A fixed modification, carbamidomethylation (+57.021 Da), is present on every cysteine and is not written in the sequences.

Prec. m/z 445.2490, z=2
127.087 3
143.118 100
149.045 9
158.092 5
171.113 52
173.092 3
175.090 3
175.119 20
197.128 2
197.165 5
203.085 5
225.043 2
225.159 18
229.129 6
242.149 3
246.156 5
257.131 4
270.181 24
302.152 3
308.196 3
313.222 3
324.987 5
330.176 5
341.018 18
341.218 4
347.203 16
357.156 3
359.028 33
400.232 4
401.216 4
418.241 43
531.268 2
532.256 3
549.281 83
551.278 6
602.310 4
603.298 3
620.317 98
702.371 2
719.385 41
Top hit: GIVAMATAR, near certain
Monoisotopic mass: 888.4851 Da
Precursor error: -1.9 ppm
Intensity explained: 82%
Protein match: Probable imidazolonepropionase (AMDHD1, Q96NU7)
Taxon: Homo sapiens
Order taken from the database: G1-I2
Ion assignments: 143.118 [a2], 620.317 [y6], 549.281 [y5], 171.113 [b2], 418.241 [y4], 719.385 [y7], 270.181 [b3], 175.119 [y1], 347.203 [y3], 229.129 [y2-NH3], 330.176 [y3-NH3], 246.156 [y2], 158.092 [y1-NH3], 203.085 [int(AM)], 401.216 [y4-NH3], 341.218 [b4], 602.310 [y6-H2O], 400.232 [y4-H2O], 175.090 [int(AM-CO)], 173.092 [int(AT)], 313.222 [a4], 532.256 [y5-NH3], 302.152 [y6-NH3++], 531.268 [y5-H2O]

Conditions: The analysed material came from Homo sapiens. How were the ions fragmented? By HCD.